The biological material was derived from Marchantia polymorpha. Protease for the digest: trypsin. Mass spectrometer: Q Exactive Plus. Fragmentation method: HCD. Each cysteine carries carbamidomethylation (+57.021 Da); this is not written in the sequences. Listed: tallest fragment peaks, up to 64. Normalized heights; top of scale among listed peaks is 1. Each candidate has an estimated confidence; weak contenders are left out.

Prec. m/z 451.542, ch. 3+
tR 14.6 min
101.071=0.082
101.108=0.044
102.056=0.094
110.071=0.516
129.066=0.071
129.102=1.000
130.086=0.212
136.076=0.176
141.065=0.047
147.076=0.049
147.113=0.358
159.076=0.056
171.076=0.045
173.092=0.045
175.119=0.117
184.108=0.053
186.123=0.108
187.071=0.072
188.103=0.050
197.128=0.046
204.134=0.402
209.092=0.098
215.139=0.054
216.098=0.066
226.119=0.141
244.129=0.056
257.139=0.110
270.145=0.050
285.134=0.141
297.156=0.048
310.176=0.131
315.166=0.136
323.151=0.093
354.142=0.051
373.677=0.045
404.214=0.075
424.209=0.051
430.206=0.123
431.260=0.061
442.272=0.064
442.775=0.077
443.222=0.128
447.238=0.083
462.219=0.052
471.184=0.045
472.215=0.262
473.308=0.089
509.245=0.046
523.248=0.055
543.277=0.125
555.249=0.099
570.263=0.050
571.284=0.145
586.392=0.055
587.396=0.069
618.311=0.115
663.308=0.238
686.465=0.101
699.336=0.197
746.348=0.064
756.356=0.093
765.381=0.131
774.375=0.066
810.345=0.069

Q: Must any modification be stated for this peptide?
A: Yes, this peptide carries oxidation on M6.

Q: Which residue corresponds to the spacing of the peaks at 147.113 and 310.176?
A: The step is 163.063; tyrosine (Y) has residue mass 163.063 and matches it.

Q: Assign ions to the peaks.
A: y1 147.113, y2 310.176, y3 447.238, y5 663.308, y6 810.345, y7²⁺ 462.219, y9²⁺ 555.249, b2 244.129, b5 543.277, y1-H2O 129.102, y1-NH3 130.086, y2-NH3²⁺ 147.076, y3-NH3 430.206, y5-H2O²⁺ 323.151, y6-CH4SO 746.348, y9-CH4SO²⁺ 523.248, b2-H2O 226.119, int. KGE-H2O 297.156, int. KGE 315.166, int. SEH 354.142, immonium K 101.108, immonium E 102.056, immonium H 110.071, immonium Y 136.076

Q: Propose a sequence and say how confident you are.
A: DKGEIM(+15.99)SEHYK
Probability correct: 99%

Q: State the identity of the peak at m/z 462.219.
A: The ion y7²⁺ gives the peak at m/z 462.219; it corresponds to the last 7 residues (IMSEHYK), charge 2+.